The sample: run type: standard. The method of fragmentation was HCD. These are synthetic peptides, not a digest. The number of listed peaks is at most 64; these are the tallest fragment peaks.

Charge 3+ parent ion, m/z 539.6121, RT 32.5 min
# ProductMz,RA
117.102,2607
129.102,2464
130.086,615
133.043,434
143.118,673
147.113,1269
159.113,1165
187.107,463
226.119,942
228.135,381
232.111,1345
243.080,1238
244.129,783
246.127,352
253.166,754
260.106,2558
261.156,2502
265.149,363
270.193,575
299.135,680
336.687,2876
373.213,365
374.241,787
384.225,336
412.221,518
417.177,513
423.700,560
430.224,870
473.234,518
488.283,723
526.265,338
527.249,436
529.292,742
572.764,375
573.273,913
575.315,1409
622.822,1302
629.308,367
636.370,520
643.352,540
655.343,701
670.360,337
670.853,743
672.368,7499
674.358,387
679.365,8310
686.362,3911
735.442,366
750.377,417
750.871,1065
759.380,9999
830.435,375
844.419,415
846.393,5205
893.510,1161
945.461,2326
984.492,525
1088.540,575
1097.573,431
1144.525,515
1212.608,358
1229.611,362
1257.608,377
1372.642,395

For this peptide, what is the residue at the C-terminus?
K = lysine.

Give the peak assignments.
147.113: y1, 261.156: y2, 374.241: y3, 488.283: y4, 575.315: y5, 672.368: y6, 336.687: y6++, 844.419: y8, 1088.540: y10, 622.822: y11++, 679.365: y12++, 759.380: y13++, 260.106: b2, 529.292: b4, 265.149: b4++, 830.435: b7, 945.461: b8, 473.234: b8++, 129.102: y1-H2O, 130.086: y1-NH3, 244.129: y2-NH3, 655.343: y6-NH3, 670.360: y12-H2O++, 670.853: y12-NH3++, 750.377: y13-H2O++, 750.871: y13-NH3++, 232.111: a2, 228.135: NL internal, 270.193: LR internal, 299.135: PSN internal, 412.221: PSNL internal, 417.177: PFGD internal, 430.224: C(+57.02)LR internal, 526.265: PSNLN internal, 133.043: imm. C(cam)

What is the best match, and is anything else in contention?
VC(+57.02)LRPFGDPSNLNK - 0.99

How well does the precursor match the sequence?
Since the calculated m/z is 539.6120, the error works out to +0.3 ppm.

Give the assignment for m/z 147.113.
You are looking at y1 at m/z 147.113, which corresponds to the last residue (K), charge 1+.

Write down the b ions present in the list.
b2, b4, b7 and b8.